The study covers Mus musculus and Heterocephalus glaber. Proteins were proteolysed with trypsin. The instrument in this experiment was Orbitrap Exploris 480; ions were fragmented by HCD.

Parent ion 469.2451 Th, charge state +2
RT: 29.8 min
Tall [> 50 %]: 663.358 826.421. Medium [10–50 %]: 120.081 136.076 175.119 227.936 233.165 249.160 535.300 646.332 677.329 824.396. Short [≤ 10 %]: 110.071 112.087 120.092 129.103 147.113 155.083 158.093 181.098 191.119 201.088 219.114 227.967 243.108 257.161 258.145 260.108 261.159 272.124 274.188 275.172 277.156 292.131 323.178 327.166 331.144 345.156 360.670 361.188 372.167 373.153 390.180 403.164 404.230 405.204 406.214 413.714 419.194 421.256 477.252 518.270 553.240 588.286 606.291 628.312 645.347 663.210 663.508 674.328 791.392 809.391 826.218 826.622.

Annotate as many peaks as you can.
immonium F at 120.08 | y1-H2O at 129.10 | y1 at 147.11 | a2 at 233.17 | y2-H2O at 257.16 | y2-NH3 at 258.15 | b2 at 261.16 | AEA internal at 272.12 | y2 at 275.17 | AMQ internal at 331.14 | AEAM internal at 403.16 | y3 at 406.21 | FAEA internal at 419.19 | y4 at 477.25 | y5-H2O at 588.29 | y5 at 606.29 | y6 at 677.33 | y7 at 824.40

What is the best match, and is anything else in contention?
LFAEAMQK (secure)